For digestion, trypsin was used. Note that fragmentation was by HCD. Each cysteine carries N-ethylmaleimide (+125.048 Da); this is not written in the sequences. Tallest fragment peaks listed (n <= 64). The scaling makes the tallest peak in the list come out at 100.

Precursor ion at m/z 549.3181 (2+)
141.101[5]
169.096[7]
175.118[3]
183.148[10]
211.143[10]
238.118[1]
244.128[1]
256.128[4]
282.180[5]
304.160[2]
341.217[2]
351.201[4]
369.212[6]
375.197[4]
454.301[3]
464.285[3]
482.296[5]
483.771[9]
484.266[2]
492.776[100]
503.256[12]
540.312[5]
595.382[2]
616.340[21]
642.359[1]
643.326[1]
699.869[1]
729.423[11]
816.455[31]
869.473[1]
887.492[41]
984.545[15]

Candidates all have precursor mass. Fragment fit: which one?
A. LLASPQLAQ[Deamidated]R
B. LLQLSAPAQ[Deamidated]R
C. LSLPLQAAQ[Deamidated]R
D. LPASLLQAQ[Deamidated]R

(D)

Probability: 0.99
Fragment assignments: 492.776 is y9^2+ | 887.492 is y8 | 816.455 is y7 | 616.340 is y5 | 984.545 is y9 | 503.256 is y4 | 729.423 is y6 | 183.148 is a2 | 211.143 is b2 | 483.771 is y9-H2O^2+ | 169.096 is int. PA | 369.212 is b4 | 482.296 is b5 | 540.312 is prec-H2O^2+ | 282.180 is b3 | 141.101 is int. PA-CO | 375.197 is y3 | 256.128 is int. PAS | 351.201 is b4-H2O | 175.118 is y1 | 454.301 is a5 | 464.285 is b5-H2O | 484.266 is y9-NH3^2+ | 341.217 is a4 | 304.160 is y2 | 595.382 is b6 | 238.118 is int. PAS-H2O | 869.473 is y8-H2O